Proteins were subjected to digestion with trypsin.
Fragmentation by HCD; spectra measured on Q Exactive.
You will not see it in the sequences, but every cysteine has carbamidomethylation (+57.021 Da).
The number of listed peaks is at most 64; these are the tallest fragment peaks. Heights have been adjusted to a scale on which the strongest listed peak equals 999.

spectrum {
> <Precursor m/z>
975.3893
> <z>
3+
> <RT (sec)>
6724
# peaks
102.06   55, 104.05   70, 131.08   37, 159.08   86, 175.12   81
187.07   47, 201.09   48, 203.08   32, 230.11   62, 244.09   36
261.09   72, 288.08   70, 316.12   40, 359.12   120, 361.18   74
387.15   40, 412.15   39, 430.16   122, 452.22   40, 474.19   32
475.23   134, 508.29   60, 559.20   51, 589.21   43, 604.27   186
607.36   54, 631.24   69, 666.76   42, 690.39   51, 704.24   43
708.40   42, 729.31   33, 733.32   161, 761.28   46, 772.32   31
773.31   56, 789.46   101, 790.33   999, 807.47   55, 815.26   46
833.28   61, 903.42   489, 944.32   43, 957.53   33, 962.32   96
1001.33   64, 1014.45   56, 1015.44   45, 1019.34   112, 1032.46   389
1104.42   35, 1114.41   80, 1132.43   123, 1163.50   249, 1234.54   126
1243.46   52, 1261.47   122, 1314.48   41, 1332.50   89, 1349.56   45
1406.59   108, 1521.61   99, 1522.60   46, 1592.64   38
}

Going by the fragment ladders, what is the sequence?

For the precursor at m/z 975.3893 in charge state 3+, the neutral mass is 2923.146 Da.

The y-ion series, read from the C-terminus, with a start of 19.018 (water plus a proton):
y1 175.12: +156.10 = R
y 361.18: +186.06 = possibly W, or A + D, or E + G (order not shown)
y 475.23: +114.05 = N
y 604.27: +129.04 = E
y 733.32: +129.05 = E
y 790.33: +57.01 = G
y 903.42: +113.09 = L/I
y 1032.46: +129.04 = E
y 1163.50: +131.04 = M
y 1234.54: +71.04 = A
y 1349.56: +115.02 = D
y 1406.59: +57.03 = G
y 1521.61: +115.02 = D
y 1592.64: +71.03 = A
Gap from the last y ion to MH+: 1331.51 = a stretch that the mass alone does not identify

b ions in order from the N-terminus, measured from a proton (1.007):
b2 159.08: +158.07 = possibly A + S, or G + T (order not shown)
b3 230.11: +71.03 = A
b5 474.19: +244.08 = possibly D + E, or M(+15.99) + P (order not shown)
b6 589.21: +115.02 = D
b7 704.24: +115.03 = D
b8 833.28: +129.04 = E
b9 962.32: +129.04 = E
b10 1019.34: +57.02 = G
b11 1132.43: +113.09 = L/I
b12 1261.47: +129.04 = E
b13 1332.50: +71.03 = A

Putting the steps together: [gap 158.07]A[gap 244.08]DDEEGLEAADGDAMELGEEN[gap 186.06]R. This is not a full sequence. Leu and Ile weigh the same, so both are written L.

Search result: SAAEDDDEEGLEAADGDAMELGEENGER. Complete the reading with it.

Gap 158.07 -> SA (158.069)
Gap 244.08 -> ED (244.070)
Gap 186.06 -> GE (186.064)
The whole peptide comes to 2923.142 Da, against 2923.146 measured.

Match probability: 99%
Fragment annotation: {"102.06": "immonium E", "104.05": "immonium M", "131.08": "a(2)", "159.08": "b(2)", "175.12": "y(1)", "187.07": "internal-EG", "201.09": "internal-AE", "203.08": "internal-AM", "230.11": "b(3)", "244.09": "internal-EN", "261.09": "internal-ME", "288.08": "internal-DGD", "316.12": "internal-AED", "361.18": "y(3)", "387.15": "y(7)-NH3²⁺", "430.16": "internal-GEEN", "452.22": "y(8)²⁺", "474.19": "b(5)", "475.23": "y(4)", "589.21": "b(6)", "604.27": "y(5)", "704.24": "b(7)", "733.32": "y(6)", "772.32": "y(7)-H2O", "773.31": "y(7)-NH3", "790.33": "y(7)", "833.28": "b(8)", "903.42": "y(8)", "944.32": "b(9)-H2O", "962.32": "b(9)", "1001.33": "b(10)-H2O", "1014.45": "y(9)-H2O", "1015.44": "y(9)-NH3", "1019.34": "b(10)", "1032.46": "y(9)", "1114.41": "b(11)-H2O", "1132.43": "b(11)", "1163.50": "y(10)", "1234.54": "y(11)", "1243.46": "b(12)-H2O", "1261.47": "b(12)", "1332.50": "b(13)", "1349.56": "y(12)", "1406.59": "y(13)", "1521.61": "y(14)", "1592.64": "y(15)"}